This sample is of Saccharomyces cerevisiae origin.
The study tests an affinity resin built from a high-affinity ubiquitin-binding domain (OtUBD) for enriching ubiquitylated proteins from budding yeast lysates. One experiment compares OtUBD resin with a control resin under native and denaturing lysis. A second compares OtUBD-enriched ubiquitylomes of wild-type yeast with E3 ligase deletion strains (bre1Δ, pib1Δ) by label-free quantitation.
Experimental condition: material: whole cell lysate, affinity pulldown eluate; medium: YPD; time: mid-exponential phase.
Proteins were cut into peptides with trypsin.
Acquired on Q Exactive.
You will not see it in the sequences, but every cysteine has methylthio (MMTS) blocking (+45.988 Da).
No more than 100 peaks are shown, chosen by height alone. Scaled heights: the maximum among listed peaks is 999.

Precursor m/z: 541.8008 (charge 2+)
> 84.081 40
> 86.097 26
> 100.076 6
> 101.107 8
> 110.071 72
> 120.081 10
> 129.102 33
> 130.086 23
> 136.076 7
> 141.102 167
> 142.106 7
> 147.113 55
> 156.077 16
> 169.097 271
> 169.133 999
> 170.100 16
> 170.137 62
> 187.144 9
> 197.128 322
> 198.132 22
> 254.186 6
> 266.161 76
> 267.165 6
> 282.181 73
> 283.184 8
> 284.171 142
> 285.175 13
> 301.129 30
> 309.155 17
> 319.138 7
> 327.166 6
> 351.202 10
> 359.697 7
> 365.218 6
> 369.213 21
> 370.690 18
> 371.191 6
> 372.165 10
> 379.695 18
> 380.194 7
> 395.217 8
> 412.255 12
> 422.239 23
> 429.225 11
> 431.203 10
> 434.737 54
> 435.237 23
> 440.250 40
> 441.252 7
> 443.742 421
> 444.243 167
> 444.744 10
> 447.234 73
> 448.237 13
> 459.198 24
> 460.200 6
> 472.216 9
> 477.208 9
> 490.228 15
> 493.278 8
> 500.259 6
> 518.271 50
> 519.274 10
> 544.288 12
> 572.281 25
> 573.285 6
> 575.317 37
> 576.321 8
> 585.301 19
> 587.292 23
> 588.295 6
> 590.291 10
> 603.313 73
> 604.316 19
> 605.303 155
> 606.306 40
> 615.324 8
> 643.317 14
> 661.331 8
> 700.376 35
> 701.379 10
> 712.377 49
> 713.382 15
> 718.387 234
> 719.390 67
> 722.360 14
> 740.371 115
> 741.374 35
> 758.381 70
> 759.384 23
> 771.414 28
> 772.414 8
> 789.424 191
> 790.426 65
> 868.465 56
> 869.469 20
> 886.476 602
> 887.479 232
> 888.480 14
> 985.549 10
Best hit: PVPALSAYHK (very high)
PTMs: none; Error: -4.6 ppm; Matched intensity: 89%; Bond coverage: 9 of 9; From protein: Small ribosomal subunit protein eS7B (RPS7B, P48164); Residues: 63-72; Taxon: Saccharomyces cerevisiae; Specificity: one end was not made by the enzyme; Order not fixed by the main ion series: none
What each peak is:
y(1)	147.113
y(2)	284.171
y(3)	447.234
y(4)	518.271
y(5)	605.303
y(6)	718.387
y(6)^2	359.697
y(7)	789.424
y(7)^2	395.217
y(8)	886.476
y(8)^2	443.742
y(9)	985.549
y(9)^2	493.278
b(2)	197.128
b(4)	365.218
y(1)-H2O	129.102
y(1)-NH3	130.086
y(2)-H2O	266.161
y(3)-H2O	429.225
y(4)-H2O	500.259
y(5)-H2O	587.292
y(6)-H2O	700.376
y(7)-H2O	771.414
y(8)-H2O	868.465
y(8)-H2O^2	434.737
a(2)	169.133
int PA-CO	141.102
int PA	169.097
int PAL	282.181
int YH	301.129
int PALS	369.213
int AYH	372.165
int PALSA	440.250
int SAYH	459.198
int PALSAY	603.313
imm. K-NH3	84.081
imm. L/I	86.097
imm. K	101.107
imm. H	110.071
imm. Y	136.076
int PA-CO iso1	142.106
int PA iso1	170.100
a(2) iso1	170.137
b(2) iso1	198.132
y(2)-H2O iso1	267.165
int PAL iso1	283.184
y(2) iso1	285.175
y(8)-H2O^2 iso1	435.237
int PALSA iso1	441.252
y(8)^2 iso1	444.243
y(8)^2 iso2	444.744
y(3) iso1	448.237
int SAYH iso1	460.200
y(4) iso1	519.274
y(5)-H2O iso1	588.295
int PALSAY iso1	604.316
y(5) iso1	606.306
y(6)-H2O iso1	701.379
y(6) iso1	719.390
y(7)-H2O iso1	772.414
y(7) iso1	790.426
y(8)-H2O iso1	869.469
y(8) iso1	887.479
y(8) iso2	888.480